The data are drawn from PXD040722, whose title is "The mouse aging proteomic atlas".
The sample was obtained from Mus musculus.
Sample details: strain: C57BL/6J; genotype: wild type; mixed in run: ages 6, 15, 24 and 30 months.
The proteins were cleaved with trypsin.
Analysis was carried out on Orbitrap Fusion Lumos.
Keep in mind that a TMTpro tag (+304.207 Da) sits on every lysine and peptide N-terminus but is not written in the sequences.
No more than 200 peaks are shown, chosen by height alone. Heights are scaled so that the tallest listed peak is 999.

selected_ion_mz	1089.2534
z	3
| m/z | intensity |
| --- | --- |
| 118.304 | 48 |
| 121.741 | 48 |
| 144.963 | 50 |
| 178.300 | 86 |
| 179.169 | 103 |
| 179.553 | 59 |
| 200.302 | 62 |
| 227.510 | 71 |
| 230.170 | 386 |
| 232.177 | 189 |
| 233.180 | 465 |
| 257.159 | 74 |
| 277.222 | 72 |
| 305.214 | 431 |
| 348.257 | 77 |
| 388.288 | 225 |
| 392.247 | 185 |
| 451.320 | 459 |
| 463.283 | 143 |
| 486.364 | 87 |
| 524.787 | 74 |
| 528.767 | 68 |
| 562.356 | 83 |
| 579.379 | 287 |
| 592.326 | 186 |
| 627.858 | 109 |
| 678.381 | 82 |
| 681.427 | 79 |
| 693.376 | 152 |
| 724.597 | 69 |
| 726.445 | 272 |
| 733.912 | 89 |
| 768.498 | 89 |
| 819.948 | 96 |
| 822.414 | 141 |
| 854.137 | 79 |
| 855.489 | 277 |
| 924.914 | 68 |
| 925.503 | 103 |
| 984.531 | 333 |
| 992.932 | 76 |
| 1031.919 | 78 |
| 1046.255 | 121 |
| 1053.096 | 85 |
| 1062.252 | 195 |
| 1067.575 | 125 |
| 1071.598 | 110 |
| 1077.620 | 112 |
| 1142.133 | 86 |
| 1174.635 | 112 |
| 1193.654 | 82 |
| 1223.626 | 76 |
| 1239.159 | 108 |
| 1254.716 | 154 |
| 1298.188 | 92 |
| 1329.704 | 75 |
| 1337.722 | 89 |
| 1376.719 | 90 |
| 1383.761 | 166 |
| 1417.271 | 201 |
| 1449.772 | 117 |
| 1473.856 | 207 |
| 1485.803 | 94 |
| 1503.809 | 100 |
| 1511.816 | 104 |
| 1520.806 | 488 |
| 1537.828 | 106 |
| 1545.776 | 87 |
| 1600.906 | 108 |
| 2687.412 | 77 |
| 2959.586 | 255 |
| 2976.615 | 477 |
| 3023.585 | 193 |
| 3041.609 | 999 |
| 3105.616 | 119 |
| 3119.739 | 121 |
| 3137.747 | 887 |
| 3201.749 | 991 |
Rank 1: SAETEKEM[+15.9949]ATM[+15.9949]KEEFQK
Match probability: 99%
Modified residues: oxidation on M8 and oxidation on M11; Molecular formula: C116[13C]28H237N25[15N]8O46S2; Error: +0.6 ppm; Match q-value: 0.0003; Order not shown by the fragments: M8-K12
Fragment assignments: 305.214 -> intact tag; 392.247 -> b1; 451.320 -> y1; 463.283 -> b2; 562.356 -> y2-NH3; 579.379 -> y2; 592.326 -> b3; 627.858 -> b6^2+; 693.376 -> b4; 726.445 -> y3; 822.414 -> b5; 855.489 -> y4; 984.531 -> y5; 1254.716 -> b6; 1337.722 -> y14^2+; 1383.761 -> b7; 1537.828 -> b9-CH4SO